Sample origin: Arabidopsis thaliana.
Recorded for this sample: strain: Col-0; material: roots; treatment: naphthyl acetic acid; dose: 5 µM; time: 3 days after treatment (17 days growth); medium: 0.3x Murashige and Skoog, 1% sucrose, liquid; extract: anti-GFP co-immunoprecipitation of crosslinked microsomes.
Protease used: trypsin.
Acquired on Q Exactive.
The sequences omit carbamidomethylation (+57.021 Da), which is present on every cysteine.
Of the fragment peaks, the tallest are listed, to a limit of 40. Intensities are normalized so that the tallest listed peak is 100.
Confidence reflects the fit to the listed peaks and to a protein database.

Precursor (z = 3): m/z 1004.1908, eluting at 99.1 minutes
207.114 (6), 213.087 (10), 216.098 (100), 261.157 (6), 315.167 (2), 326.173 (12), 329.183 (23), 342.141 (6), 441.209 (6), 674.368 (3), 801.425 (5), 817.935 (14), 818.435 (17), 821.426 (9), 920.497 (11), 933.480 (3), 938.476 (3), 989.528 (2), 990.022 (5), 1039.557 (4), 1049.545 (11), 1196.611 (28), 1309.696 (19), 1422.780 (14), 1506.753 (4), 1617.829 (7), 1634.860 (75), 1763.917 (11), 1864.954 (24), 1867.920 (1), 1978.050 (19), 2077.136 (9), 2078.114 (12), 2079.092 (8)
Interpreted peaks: 261.157 (y2) | 674.368 (y5) | 821.426 (y6) | 920.497 (y7) | 1049.545 (y8) | 1196.611 (y9) | 1309.696 (y10) | 1422.780 (y11) | 1634.860 (y13) | 817.935 (y13(2+)) | 1763.917 (y14) | 1864.954 (y15) | 1978.050 (y16) | 989.528 (y16(2+)) | 2077.136 (y17) | 216.098 (b2) | 329.183 (b3) | 1617.829 (y13-NH3) | 213.087 (int(PD)) | 315.167 (int(NTV)) | 326.173 (int(PDI)) | 818.435 (y13(2+) iso1)
Plausible peptides: {"TNIFGSNTVVLTEPDIIFEVFRQENK": 0.99}
Modified residues: none
Error: +1.9 ppm
Share of listed intensity explained: 87%
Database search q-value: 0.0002
Observed mass: 3009.551 Da